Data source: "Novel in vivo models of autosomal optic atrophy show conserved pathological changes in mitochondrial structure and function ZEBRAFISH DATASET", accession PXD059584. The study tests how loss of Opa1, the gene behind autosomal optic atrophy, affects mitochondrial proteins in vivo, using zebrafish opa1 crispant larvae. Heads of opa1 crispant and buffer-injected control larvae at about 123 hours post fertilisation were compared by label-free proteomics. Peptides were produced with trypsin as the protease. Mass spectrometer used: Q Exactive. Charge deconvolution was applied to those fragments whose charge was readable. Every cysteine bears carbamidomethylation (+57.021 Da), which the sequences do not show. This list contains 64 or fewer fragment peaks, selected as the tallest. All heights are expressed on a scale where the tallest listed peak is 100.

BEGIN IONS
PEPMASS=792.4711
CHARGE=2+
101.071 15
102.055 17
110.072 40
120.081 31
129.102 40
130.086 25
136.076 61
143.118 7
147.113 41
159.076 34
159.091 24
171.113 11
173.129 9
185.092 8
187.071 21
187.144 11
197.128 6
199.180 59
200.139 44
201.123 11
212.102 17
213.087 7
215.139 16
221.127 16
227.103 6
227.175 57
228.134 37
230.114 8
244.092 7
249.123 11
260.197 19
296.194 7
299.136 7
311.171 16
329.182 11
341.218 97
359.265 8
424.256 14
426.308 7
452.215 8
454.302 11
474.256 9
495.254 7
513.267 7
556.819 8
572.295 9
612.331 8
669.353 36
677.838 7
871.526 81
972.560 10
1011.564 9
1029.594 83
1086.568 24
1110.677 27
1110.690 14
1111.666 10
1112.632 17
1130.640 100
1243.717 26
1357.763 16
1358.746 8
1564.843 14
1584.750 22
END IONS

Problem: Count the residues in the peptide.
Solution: Residues: 15.

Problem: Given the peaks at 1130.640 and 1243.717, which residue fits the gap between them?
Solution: Spacing 113.077 -> leucine or isoleucine (L/I), residue mass 113.084.

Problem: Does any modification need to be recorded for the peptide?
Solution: Negative.

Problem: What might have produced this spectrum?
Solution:
#1 ILNLTGTPNSTLVLK - 99%

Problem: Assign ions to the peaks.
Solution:
* 129.102 = y1-H2O
* 130.086 = y1-NH3
* 147.113 = y1
* 159.076 = int TG
* 187.144 = int LT-CO
* 197.128 = int LT-H2O
* 199.180 = a2
* 200.139 = int LN-CO
* 212.102 = int PN
* 215.139 = int LT
* 227.175 = b2
* 228.134 = int LN
* 260.197 = y2
* 299.136 = int PNS
* 311.171 = int NLT-H2O
* 329.182 = int NLT
* 341.218 = b3
* 359.265 = y3
* 426.308 = a4
* 454.302 = b4
* 513.267 = int PNSTL
* 556.819 = y11-H2O++
* 612.331 = int PNSTLV
* 871.526 = y8
* 1029.594 = y10
* 1112.632 = y11-H2O
* 1130.640 = y11
* 1243.717 = y12
* 1357.763 = y13

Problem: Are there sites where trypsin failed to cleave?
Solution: No site was missed.